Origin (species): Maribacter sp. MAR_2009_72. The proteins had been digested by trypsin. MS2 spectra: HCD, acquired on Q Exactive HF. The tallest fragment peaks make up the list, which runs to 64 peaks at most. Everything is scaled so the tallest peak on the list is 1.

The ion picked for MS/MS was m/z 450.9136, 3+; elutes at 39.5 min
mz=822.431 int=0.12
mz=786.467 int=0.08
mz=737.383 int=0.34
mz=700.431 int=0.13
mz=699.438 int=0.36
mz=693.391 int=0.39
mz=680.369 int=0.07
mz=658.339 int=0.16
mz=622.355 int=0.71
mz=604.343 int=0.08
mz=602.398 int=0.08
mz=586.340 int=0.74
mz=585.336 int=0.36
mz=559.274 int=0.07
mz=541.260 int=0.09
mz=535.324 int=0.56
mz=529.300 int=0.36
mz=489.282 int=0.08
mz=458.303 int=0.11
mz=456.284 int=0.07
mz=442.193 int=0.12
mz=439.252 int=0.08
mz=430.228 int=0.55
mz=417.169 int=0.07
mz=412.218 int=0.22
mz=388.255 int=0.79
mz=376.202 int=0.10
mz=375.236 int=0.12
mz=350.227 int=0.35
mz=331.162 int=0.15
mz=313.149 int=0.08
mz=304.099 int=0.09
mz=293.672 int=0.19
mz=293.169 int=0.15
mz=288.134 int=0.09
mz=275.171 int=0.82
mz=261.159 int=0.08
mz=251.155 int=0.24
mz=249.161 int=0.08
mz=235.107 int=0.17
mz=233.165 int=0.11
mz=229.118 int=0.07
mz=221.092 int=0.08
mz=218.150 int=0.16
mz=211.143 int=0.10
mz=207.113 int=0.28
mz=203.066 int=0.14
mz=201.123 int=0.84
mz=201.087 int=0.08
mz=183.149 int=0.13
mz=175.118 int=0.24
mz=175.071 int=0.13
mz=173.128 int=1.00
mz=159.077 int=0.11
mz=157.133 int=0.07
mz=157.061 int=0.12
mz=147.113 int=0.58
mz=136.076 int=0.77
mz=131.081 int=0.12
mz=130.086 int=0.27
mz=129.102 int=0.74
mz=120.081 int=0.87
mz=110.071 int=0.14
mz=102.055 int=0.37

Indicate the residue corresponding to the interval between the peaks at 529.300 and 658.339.
Here the gap is 129.039, a match for glutamate (E) with its residue mass of 129.043.

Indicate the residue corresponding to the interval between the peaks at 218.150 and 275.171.
A gap of 57.021 fits glycine (G), residue mass 57.021.

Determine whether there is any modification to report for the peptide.
No modifications to list.

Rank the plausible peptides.
SDKVVEASFLGAK (confidence 99%)

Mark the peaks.
immonium E = 102.055, immonium F = 120.081, y1-H2O = 129.102, y1-NH3 = 130.086, int. AS-CO = 131.081, y1 = 147.113, int. AS = 159.077, a2 = 175.071, int. EA = 201.087, y2-NH3 = 201.123, b2 = 203.066, int. SF-CO = 207.113, y2 = 218.150, int. VE = 229.118, int. FL-CO = 233.165, int. SF = 235.107, int. FL = 261.159, y3 = 275.171, b3-H2O = 313.149, b3 = 331.162, y4 = 388.255, b4-H2O = 412.218, b4 = 430.228, int. KVVE = 456.284, b5 = 529.300, y5 = 535.324, y6-H2O = 604.343, y6 = 622.355, b6 = 658.339, y7 = 693.391, y8 = 822.431

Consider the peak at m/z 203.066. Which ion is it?
Identity of m/z 203.066: b2 - the first 2 residues (SD), charge 1+.